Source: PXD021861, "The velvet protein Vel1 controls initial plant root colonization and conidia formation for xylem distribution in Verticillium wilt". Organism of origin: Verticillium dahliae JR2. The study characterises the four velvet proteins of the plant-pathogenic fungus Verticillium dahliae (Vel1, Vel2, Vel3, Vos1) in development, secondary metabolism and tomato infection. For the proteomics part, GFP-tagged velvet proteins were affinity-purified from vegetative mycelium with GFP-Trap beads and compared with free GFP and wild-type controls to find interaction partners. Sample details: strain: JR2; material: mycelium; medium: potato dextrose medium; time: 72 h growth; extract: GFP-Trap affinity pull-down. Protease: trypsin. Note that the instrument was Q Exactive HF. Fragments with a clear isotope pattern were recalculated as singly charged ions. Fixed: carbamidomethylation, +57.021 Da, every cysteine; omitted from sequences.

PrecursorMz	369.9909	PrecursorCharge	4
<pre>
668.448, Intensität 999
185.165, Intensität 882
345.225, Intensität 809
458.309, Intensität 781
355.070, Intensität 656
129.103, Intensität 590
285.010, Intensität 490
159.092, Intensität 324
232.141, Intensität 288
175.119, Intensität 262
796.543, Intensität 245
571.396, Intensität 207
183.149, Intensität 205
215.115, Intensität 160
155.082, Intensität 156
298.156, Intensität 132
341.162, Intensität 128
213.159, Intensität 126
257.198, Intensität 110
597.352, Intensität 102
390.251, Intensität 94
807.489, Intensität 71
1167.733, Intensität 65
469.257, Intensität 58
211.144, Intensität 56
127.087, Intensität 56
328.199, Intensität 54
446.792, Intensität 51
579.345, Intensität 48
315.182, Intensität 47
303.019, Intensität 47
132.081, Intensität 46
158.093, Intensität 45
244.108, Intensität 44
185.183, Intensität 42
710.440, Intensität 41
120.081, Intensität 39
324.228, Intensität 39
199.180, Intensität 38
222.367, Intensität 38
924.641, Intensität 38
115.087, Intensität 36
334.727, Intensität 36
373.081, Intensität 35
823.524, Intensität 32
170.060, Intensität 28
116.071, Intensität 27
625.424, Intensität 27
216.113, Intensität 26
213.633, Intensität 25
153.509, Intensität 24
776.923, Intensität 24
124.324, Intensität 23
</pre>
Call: LVPGWKKPIIIGR (0.99)
Chemical formula: C72H121N19O14; Calculated monoisotopic mass: 1475.9340 Da; Precursor error: +0.3 ppm; Explained intensity: 70%; Cleavages seen: 10 of 12; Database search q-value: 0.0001; Protein: Isocitrate dehydrogenase [NADP] (BJF96_g7104, A0A2J8E5U6); Position in protein: 178-190; Organism: Verticillium dahliae; Order taken from the database: L1-V2, G4-W5
Fragment ions:
- y1, 175.119
- y2, 232.141
- y3, 345.225
- y4, 458.309
- y5, 571.396
- y6, 668.448
- y6++, 334.727
- y7, 796.543
- y8, 924.641
- y10, 1167.733
- b2, 213.159
- y1-NH3, 158.093
- y2-NH3, 215.115
- y3-NH3, 328.199
- a2, 185.165
- internal PG-CO, 127.087
- internal PG, 155.082
- internal PI-CO, 183.149
- internal PI, 211.144
- internal GW-CO, 216.113
- internal GW, 244.108
- internal KK, 257.198
- internal WK, 315.182
- internal PII, 324.228
- internal PGW, 341.162
- internal PGWK, 469.257
- internal PGWKK, 597.352
- imm. W, 159.092